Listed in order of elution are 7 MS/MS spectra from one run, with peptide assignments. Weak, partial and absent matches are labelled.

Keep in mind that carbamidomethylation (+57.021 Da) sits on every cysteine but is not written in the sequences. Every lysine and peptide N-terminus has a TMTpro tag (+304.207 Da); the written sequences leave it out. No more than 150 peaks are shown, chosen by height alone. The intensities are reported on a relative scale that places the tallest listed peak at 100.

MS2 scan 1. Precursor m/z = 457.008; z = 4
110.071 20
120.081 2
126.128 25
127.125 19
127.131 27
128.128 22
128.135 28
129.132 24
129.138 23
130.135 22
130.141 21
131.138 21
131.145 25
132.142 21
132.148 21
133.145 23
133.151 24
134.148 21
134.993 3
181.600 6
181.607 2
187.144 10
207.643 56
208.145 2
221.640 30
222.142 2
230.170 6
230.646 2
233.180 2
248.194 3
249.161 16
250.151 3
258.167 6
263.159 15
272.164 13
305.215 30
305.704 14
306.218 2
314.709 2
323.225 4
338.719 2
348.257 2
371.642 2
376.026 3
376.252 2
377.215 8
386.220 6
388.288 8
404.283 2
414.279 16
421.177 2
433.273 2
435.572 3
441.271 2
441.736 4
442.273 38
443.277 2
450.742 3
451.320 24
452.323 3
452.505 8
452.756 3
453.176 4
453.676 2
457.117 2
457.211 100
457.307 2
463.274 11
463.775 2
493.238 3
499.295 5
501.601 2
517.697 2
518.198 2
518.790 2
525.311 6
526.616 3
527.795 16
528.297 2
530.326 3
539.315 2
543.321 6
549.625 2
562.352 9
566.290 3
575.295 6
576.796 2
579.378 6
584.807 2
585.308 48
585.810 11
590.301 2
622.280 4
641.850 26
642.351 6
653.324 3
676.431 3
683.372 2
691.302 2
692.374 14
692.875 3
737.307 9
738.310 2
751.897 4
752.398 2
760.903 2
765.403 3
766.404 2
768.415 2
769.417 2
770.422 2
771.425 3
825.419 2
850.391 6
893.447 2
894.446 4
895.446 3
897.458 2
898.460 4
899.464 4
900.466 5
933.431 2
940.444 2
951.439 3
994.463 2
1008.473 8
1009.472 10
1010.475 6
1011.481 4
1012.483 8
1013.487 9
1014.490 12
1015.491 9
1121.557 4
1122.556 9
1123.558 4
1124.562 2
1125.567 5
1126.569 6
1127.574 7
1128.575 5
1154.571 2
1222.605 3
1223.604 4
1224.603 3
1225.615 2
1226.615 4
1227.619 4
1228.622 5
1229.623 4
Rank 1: no peptide assigned

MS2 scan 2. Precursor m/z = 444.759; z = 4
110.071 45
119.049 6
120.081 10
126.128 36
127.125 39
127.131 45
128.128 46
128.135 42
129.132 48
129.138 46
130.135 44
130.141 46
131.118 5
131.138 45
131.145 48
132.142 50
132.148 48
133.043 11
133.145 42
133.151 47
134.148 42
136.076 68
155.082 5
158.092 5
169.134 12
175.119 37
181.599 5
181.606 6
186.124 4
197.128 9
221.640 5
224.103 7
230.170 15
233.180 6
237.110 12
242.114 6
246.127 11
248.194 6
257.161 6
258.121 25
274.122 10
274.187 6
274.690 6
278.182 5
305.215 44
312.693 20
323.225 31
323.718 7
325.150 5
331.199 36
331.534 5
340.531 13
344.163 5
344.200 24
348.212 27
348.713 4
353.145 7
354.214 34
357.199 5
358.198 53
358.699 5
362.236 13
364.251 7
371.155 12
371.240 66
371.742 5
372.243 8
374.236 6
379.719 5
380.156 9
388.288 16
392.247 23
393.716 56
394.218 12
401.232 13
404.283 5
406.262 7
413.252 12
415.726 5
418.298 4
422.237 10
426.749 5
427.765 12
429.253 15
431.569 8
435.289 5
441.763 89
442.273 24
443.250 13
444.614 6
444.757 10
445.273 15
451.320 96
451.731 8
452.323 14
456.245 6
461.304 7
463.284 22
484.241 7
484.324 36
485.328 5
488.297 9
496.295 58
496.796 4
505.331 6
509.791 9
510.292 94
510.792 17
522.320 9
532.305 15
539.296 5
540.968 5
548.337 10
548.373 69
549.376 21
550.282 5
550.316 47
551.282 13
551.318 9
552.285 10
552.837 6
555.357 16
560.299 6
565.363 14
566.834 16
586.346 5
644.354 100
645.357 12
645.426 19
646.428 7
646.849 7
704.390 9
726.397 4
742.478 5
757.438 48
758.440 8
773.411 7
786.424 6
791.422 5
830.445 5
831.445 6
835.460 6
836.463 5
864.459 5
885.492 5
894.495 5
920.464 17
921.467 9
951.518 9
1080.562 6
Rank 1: GTSPGSELPPPK with an M+1 precursor (0.90)
Peak labels: 126.13 is reporter ion, 127.13 is reporter ion, 127.13 is reporter ion, 128.13 is reporter ion, 128.14 is reporter ion, 129.13 is reporter ion, 129.14 is reporter ion, 130.14 is reporter ion, 130.14 is reporter ion, 131.14 is reporter ion, 131.15 is reporter ion, 132.14 is reporter ion, 132.15 is reporter ion, 133.15 is reporter ion, 133.15 is reporter ion, 134.15 is reporter ion, 274.69 is y(2)²⁺, 305.22 is intact tag, 362.24 is b(1), 435.29 is a(2), 451.32 is y(1), 452.32 is y(1)+i, 463.28 is b(2), 522.32 is a(3), 532.31 is b(3)-H2O, 548.37 is y(2), 549.38 is y(2)+i, 550.32 is b(3), 551.32 is b(3)+i, 645.43 is y(3), 646.43 is y(3)+i, 704.39 is b(5), 742.48 is y(4), 773.41 is b(6)-H2O, 791.42 is b(6), 920.46 is b(7), 921.47 is b(7)+i

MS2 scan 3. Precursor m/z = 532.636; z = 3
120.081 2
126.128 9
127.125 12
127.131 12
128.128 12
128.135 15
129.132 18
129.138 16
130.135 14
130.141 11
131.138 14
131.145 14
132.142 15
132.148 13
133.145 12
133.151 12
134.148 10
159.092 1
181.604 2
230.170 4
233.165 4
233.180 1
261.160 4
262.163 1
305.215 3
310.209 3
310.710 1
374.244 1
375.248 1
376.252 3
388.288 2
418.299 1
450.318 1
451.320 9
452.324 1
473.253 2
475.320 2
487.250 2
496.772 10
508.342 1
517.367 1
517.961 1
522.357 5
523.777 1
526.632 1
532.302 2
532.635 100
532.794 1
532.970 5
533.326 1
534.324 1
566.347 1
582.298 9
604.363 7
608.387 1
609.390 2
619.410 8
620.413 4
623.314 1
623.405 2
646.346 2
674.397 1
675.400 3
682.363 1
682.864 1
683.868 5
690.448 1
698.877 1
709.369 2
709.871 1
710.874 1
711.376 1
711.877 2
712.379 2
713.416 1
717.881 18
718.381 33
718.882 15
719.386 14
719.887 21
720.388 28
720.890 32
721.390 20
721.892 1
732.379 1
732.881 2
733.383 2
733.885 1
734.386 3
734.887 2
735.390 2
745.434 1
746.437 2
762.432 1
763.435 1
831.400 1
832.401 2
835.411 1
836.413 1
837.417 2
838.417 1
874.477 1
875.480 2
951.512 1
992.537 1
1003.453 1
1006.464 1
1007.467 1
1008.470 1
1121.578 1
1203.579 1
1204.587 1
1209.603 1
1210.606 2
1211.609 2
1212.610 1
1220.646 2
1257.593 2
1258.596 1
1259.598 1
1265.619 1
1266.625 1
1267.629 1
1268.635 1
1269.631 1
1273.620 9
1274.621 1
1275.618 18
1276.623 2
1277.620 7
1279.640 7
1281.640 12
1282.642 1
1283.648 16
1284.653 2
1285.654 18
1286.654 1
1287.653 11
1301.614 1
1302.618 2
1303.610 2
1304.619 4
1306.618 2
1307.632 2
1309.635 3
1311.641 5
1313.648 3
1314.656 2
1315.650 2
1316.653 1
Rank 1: AVEAFETAK with a sodium ion in place of a proton (+21.982 Da) (unlocalised) (0.40)
Peak labels: 120.08 is F immonium, 126.13 is reporter ion, 127.13 is reporter ion, 127.13 is reporter ion, 128.13 is reporter ion, 128.14 is reporter ion, 129.13 is reporter ion, 129.14 is reporter ion, 130.14 is reporter ion, 130.14 is reporter ion, 131.14 is reporter ion, 131.15 is reporter ion, 132.14 is reporter ion, 132.15 is reporter ion, 133.15 is reporter ion, 133.15 is reporter ion, 134.15 is reporter ion, 305.22 is intact tag, 376.25 is b(1), 451.32 is y(1), 452.32 is y(1)+i, 475.32 is b(2), 496.77 is y(6)²⁺, 522.36 is y(2), 526.63 is p-H2O³⁺, 532.64 is p³⁺, 532.97 is p³⁺+i, 604.36 is b(3), 623.41 is y(3), 675.40 is b(4), 992.54 is y(6), 1121.58 is y(7), 1220.65 is y(8)

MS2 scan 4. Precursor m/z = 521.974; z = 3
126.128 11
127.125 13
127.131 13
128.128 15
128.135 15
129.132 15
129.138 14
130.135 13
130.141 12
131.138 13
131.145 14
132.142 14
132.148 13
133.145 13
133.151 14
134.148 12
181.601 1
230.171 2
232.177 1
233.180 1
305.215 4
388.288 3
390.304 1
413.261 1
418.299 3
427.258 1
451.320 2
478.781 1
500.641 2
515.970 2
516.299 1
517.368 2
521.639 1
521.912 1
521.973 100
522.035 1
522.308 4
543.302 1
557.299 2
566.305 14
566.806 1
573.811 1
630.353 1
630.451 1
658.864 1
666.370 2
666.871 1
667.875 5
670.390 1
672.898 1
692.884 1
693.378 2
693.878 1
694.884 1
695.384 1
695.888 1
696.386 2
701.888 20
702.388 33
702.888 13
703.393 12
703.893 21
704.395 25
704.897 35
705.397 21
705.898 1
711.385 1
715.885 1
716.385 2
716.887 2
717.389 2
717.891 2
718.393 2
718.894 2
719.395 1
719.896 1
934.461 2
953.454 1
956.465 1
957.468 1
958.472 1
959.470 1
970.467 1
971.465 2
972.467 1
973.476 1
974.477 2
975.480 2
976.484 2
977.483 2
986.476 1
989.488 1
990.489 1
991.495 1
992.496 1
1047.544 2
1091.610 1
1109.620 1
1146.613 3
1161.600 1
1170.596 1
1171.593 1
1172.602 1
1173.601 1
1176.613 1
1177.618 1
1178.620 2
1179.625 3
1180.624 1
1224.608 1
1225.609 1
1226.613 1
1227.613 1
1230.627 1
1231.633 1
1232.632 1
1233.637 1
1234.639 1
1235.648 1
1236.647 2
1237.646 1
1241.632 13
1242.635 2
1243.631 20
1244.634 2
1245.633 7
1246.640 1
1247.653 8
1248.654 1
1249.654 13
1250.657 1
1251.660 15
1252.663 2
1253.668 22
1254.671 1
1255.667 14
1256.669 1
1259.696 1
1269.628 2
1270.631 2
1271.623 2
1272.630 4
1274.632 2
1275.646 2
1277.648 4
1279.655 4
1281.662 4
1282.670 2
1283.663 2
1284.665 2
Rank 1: none found

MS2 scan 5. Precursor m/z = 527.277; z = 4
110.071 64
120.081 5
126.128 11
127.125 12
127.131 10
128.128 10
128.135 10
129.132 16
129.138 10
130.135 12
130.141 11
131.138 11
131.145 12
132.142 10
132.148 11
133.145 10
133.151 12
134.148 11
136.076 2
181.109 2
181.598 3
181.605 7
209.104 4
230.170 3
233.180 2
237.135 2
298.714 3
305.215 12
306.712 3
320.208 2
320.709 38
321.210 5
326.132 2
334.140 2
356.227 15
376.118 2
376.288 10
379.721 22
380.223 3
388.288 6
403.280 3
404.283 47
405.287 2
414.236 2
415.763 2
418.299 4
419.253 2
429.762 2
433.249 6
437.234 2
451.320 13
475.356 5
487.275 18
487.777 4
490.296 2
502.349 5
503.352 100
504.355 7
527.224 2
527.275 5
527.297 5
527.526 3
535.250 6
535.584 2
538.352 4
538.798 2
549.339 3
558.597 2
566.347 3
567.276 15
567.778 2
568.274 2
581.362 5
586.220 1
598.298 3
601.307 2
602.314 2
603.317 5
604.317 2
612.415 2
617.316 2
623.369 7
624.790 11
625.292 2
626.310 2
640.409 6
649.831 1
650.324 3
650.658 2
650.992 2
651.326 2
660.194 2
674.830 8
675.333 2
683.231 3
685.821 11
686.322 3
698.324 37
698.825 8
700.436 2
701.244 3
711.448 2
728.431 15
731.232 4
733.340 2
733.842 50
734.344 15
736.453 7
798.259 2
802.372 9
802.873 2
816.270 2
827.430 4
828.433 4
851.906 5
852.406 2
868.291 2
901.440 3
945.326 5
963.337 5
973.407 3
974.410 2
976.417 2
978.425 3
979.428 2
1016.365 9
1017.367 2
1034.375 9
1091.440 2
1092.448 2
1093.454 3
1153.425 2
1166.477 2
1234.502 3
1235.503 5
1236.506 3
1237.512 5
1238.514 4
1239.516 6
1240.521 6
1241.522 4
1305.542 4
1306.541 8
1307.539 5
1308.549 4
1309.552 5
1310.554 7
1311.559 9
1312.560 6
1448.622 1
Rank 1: VVHAFDMEDLGDK with a sodium ion in place of a proton (+21.982 Da); the site is not settled (0.90)
Peak labels: 110.07 is H immonium, 120.08 is F immonium, 126.13 is reporter ion, 127.13 is reporter ion, 127.13 is reporter ion, 128.13 is reporter ion, 128.14 is reporter ion, 129.13 is reporter ion, 129.14 is reporter ion, 130.14 is reporter ion, 130.14 is reporter ion, 131.14 is reporter ion, 131.15 is reporter ion, 132.14 is reporter ion, 132.15 is reporter ion, 133.15 is reporter ion, 133.15 is reporter ion, 134.15 is reporter ion, 181.11 is int(HA-CO), 209.10 is int(HA), 237.14 is int(VH), 305.22 is intact tag, 320.71 is b(3)²⁺, 321.21 is b(3)²⁺+i, 334.14 is int(AFD), 356.23 is b(4)²⁺, 376.12 is int(DME), 376.29 is a(1), 404.28 is b(1), 405.29 is b(1)+i, 429.76 is b(5)²⁺, 437.23 is y(5)²⁺, 451.32 is y(1), 475.36 is a(2), 487.28 is b(6)²⁺, 487.78 is b(6)²⁺+i, 503.35 is b(2), 504.36 is b(2)+i, 527.28 is p⁴⁺, 527.53 is p⁴⁺+i, 535.25 is y(11)³⁺, 535.58 is y(11)³⁺+i, 566.35 is y(2), 567.28 is y(7)²⁺, 567.78 is y(7)²⁺+i, 612.42 is a(3), 617.32 is b(8)²⁺, 623.37 is y(3), 624.79 is y(8)²⁺, 625.29 is y(8)²⁺+i, 640.41 is b(3), 685.82 is b(9)²⁺, 686.32 is b(9)²⁺+i, 698.32 is y(9)²⁺, 698.83 is y(9)²⁺+i, 711.45 is b(4), 733.84 is y(10)²⁺, 734.34 is y(10)²⁺+i, 736.45 is y(4), 802.37 is y(11)²⁺, 802.87 is y(11)²⁺+i, 851.91 is y(12)²⁺, 852.41 is y(12)²⁺+i

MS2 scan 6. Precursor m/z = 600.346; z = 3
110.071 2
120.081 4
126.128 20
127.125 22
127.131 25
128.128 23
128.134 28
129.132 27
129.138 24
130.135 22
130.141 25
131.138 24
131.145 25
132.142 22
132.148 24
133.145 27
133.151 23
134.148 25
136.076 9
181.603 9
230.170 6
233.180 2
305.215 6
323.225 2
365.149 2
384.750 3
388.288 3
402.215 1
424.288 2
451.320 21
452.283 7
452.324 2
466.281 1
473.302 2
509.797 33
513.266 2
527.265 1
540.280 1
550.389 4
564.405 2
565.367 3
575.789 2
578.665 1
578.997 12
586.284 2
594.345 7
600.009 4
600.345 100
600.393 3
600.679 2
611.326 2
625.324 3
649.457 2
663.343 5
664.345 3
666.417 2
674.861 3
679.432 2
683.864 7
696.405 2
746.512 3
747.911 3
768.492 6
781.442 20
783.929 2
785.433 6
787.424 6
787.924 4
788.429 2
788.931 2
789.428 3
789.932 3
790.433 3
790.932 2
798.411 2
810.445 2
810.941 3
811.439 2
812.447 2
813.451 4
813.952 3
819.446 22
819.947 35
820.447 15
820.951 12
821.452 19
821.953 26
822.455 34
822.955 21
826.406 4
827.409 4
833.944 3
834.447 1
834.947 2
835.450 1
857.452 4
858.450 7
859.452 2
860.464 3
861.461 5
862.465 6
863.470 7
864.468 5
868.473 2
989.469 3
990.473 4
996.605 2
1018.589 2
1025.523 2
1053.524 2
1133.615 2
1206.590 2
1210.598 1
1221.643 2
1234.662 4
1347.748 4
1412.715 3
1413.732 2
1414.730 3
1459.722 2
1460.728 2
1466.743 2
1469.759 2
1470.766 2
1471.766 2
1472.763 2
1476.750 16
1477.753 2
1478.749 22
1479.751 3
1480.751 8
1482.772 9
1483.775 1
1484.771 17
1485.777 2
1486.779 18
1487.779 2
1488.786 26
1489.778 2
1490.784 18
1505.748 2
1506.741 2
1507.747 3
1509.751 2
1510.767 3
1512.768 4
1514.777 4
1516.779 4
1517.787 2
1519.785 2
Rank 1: unassigned

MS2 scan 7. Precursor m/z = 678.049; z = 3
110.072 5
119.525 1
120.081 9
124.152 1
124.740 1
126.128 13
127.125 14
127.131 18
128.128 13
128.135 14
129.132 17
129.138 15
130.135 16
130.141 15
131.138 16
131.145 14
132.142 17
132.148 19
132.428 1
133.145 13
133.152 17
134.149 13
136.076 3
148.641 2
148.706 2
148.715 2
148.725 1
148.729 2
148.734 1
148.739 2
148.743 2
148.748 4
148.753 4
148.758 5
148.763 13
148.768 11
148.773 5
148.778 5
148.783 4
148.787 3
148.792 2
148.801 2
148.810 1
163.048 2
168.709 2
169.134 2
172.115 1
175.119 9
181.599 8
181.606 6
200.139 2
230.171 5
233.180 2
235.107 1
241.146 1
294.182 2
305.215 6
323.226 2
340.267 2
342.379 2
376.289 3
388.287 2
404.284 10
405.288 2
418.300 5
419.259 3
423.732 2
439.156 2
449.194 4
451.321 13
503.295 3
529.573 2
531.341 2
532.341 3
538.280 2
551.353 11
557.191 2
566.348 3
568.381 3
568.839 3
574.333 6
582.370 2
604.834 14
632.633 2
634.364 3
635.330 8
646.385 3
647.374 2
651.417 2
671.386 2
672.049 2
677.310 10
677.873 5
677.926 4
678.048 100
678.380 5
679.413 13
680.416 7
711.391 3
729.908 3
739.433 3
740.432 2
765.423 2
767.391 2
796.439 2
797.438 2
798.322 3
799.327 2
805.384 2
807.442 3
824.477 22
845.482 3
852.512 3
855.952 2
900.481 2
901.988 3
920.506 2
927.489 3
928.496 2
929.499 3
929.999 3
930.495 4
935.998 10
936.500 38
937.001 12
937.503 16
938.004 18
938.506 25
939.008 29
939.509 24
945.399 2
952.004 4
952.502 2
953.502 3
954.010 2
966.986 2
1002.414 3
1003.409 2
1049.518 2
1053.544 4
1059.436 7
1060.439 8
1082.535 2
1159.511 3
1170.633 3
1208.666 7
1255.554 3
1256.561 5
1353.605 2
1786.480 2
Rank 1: NLNQALLDLHALGSAR with a sodium ion in place of a proton (+21.982 Da); the site is not settled (0.90)
Peak labels: 110.07 is H immonium, 126.13 is reporter ion, 127.13 is reporter ion, 127.13 is reporter ion, 128.13 is reporter ion, 128.14 is reporter ion, 129.13 is reporter ion, 129.14 is reporter ion, 130.14 is reporter ion, 130.14 is reporter ion, 131.14 is reporter ion, 131.15 is reporter ion, 132.14 is reporter ion, 132.15 is reporter ion, 133.15 is reporter ion, 133.15 is reporter ion, 134.15 is reporter ion, 175.12 is y(1), 305.22 is intact tag, 419.26 is b(1), 503.30 is y(5), 532.34 is b(2), 574.33 is y(6), 646.39 is b(3), 672.05 is p-H2O³⁺, 678.05 is p³⁺, 678.38 is p³⁺+i, 711.39 is y(7), 729.91 is b(10)²⁺, 765.42 is b(11)²⁺, 807.44 is y(15)²⁺, 824.48 is y(8), 845.48 is b(5), 920.51 is b(15)-H2O²⁺, 1170.63 is y(11)-NH3, 1208.67 is b(8)

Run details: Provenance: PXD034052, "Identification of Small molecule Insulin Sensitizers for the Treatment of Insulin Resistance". Organism: Mus musculus. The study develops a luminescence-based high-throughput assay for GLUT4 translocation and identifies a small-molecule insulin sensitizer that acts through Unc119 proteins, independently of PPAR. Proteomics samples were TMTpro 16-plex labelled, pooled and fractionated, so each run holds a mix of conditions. Conditions of this sample: multiplex: pooled TMTpro-16plex channels of mixed experimental conditions. Proteolysis was carried out with trypsin. The instrument was Orbitrap Eclipse, and the fragmentation method was HCD.